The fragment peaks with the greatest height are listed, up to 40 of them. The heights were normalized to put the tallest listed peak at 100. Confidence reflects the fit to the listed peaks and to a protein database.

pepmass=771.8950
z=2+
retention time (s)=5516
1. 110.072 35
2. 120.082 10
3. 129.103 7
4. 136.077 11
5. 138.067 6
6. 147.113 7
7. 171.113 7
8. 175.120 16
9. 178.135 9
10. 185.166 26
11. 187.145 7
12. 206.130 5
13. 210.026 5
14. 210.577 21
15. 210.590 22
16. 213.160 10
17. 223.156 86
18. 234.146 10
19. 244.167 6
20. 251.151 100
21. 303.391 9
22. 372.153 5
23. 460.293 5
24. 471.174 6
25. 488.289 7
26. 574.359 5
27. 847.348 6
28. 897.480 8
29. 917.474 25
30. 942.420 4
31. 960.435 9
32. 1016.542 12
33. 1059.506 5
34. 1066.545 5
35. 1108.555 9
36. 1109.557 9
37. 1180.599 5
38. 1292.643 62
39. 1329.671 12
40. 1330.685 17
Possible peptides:
#1 HLPEDETFQLVSK | 90%
Modified residues: none; Molecular formula: C69H107N17O23; Error: +1.9 ppm; Backbone bonds with an ion: 5 of 12; Observed mass: 1541.775 Da; Order not fixed by the main ion series: H1-L2, P3-E4, D5-F8, Q9-V11
Peak labels: 251.151 b2, 223.156 a2, 1292.643 y11, 110.072 H immonium, 185.166 int LV-CO, 213.160 int LV, 120.082 F immonium, 234.146 y2, 488.289 int FQLV, 147.113 y1, 129.103 y1-H2O, 471.174 int PEDE, 1066.545 y9, 574.359 y5

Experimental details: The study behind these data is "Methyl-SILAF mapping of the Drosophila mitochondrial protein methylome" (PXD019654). Species: Drosophila melanogaster. The proteins underwent trypsin digestion. The method of fragmentation was HCD.